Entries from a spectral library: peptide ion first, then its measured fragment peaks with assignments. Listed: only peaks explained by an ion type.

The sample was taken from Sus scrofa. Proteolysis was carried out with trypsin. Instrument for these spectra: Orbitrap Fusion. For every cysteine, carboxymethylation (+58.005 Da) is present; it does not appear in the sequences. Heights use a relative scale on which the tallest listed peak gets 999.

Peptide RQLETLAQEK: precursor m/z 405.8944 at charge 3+
'129.103': 653 y1-H2O
'130.087': 280 y1-NH3
'147.114': 402 y1
'258.147': 444 y2-H2O
'276.158': 287 y2
'285.168': 728 b2
'329.149': 114 internal-AQE
'370.259': 561 a3
'386.207': 234 y3-H2O
'387.192': 364 y3-NH3
'398.254': 763 b3
'404.216': 132 y3
'475.255': 999 y4
'499.302': 455 a4
'527.298': 731 b4
'588.340': 305 y5
'600.351': 234 a5
'610.335': 425 b5-H2O
'628.345': 415 b5
'689.386': 243 y6
Match confidence: 99%

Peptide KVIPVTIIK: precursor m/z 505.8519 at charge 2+
'101.108': 46 a1
'129.103': 839 y1-H2O
'130.087': 82 y1-NH3
'147.114': 154 y1
'169.134': 28 internal-PV-CO
'187.145': 35 internal-TI-CO
'197.130': 43 internal-PV
'200.177': 39 a2
'210.161': 68 b2-H2O
'211.145': 152 b2-NH3
'215.140': 41 internal-TI
'228.172': 95 b2
'242.188': 24 y2-H2O
'260.199': 109 y2
'280.167': 91 internal-PVT-H2O
'298.178': 148 internal-PVT
'310.214': 25 internal-VIP
'313.262': 89 a3
'323.246': 151 b3-H2O
'324.233': 52 b3-NH3
'328.225': 20 internal-TII
'335.731': 52 y6²⁺
'341.257': 191 b3
'373.284': 54 y3
'383.269': 63 y7-H2O²⁺
'411.263': 295 internal-IPVT
'474.332': 123 y4
'497.346': 86 prec-NH3²⁺
'524.348': 217 internal-PVTII
'537.380': 22 b5
'573.401': 34 y5
'620.418': 51 b6-H2O
'638.429': 86 b6
'652.443': 28 y6-H2O
'670.455': 999 y6
'733.502': 22 b7-H2O
'751.511': 103 b7
'765.529': 23 y7-H2O
'783.538': 544 y7
'864.596': 32 b8
'882.606': 206 y8
Match confidence: 99%

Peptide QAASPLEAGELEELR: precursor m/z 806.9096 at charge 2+
'175.119': 460 y1
'200.103': 210 b2
'288.204': 222 y2
'619.325': 197 y11-H2O²⁺
'797.914': 332 prec-H2O²⁺
'798.408': 999 prec-NH3²⁺
'845.440': 391 y7
'916.479': 427 y8
'917.476': 443 y8 13C
'1045.523': 462 y9
'1158.587': 183 y10
'1255.659': 940 y11
'1256.665': 974 y11 13C
'1342.667': 425 y12
'1413.718': 195 y13
Match confidence: 99%

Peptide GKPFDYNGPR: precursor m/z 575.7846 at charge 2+
'120.081': 96 imm F
'136.076': 270 imm Y
'175.119': 311 y1
'186.124': 235 b2
'329.193': 121 y3
'483.230': 573 y8²⁺
'606.304': 231 y5
'721.332': 333 y6
'868.401': 386 y7
'965.454': 999 y8
Match confidence: 99%